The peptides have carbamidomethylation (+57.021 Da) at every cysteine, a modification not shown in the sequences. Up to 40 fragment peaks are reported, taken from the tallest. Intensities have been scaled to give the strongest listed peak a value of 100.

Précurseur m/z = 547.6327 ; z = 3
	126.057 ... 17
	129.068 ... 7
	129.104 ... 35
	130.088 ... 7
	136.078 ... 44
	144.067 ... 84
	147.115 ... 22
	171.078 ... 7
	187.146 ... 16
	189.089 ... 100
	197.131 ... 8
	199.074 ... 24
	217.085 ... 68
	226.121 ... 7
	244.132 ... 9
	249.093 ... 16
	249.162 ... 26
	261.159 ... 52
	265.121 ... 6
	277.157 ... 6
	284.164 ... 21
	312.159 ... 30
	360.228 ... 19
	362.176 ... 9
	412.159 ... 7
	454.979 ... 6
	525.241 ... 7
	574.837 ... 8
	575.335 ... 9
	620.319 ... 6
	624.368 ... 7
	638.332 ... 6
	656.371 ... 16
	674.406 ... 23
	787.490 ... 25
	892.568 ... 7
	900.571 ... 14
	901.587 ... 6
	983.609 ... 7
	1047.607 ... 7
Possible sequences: {"DTLYTM[+15.9949]LIKWVNK": "confident, 99%"}
Modified residues: oxidation on M6
Elemental formula: C76H121N17O21S
Precursor error: +7.2 ppm
Share of listed intensity explained: 75%
Source protein: Tumor necrosis factor receptor superfamily member 10B (TNFRSF10B, O14763)
Protein's organism: Homo sapiens
Observed mass: 1639.876 Da
Order not shown by the fragments: D1-T2, K9-W10
Ion assignments:
189.089: a2
217.085: b2
261.159: y2
136.078: immonium Y
129.104: y1-H2O
312.159: b3-H2O
249.162: LY-CO internal
787.490: y6
199.074: b2-H2O
674.406: y5
147.115: y1
360.228: y3
656.371: y10^2+
249.093: TM[+15.9949] internal
900.571: y7
575.335: y9^2+ isotope
362.176: TM[+15.9949]L internal
244.132: y2-NH3
574.837: y9^2+
130.088: y1-NH3
1047.607: y8
525.241: LYTM[+15.9949] internal
983.609: y8-CH4SO
412.159: YTM[+15.9949] internal
624.368: y10-CH4SO^2+
277.157: LY internal
265.121: YT internal

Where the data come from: The sample analysed here came from Homo sapiens. The digesting enzyme was trypsin. Frag. method: HCD.